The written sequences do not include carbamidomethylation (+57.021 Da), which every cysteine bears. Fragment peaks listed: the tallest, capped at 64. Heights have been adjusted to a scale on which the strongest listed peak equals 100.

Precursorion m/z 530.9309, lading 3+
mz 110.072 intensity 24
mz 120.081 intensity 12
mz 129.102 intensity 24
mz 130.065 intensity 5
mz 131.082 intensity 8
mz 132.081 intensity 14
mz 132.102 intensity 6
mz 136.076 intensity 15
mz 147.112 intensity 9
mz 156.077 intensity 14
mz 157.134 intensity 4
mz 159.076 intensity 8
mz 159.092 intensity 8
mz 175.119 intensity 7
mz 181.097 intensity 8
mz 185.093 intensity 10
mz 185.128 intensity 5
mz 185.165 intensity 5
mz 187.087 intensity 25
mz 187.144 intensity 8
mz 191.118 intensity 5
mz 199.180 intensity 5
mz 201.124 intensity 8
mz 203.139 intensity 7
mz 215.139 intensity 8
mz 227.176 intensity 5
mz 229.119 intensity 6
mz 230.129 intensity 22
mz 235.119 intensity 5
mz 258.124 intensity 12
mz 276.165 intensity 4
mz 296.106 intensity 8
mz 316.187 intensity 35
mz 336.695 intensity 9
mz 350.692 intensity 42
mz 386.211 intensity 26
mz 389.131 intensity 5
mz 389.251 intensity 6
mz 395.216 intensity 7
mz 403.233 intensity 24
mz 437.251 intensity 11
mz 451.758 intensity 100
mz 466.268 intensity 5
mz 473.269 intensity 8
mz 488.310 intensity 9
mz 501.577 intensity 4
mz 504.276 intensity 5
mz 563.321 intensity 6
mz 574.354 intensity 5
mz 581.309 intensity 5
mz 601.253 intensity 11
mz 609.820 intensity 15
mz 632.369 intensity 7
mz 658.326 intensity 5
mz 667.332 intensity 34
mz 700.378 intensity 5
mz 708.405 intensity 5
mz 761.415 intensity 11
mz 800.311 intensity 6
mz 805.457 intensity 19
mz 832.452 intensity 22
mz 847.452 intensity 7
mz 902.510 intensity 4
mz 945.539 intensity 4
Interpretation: AWDGTDLAEKEVTR
Assignment confidence: almost certain
PTMs: none
Formula: C68H107N19O25
Precursor mass error: +1.5 ppm
Intensity explained: 22%
Bond coverage: 10 of 13
Protein: DUF885 domain-containing protein (NEMVEDRAFT_v1g208975, A7S9S9)
Position in protein: 561-574
Measured neutral mass: 1589.771 Da
Peaks accounted for:
- 159.09: W immonium
- 175.12: y1
- 230.13: a2
- 258.12: b2
- 276.17: y2
- 389.13: internal-DGTD
- 473.27: y8 2+
- 504.28: y4
- 581.31: y10 2+
- 609.82: y11 2+
- 632.37: y5
- 658.33: y12-H2O 2+
- 667.33: y12 2+
- 761.42: y6
- 832.45: y7
- 945.54: y8

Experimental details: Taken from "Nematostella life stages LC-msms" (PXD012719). Sample origin: Nematostella vectensis. The digestion used trypsin. The mass spectrometer used was Q Exactive, with HCD as the fragmentation method.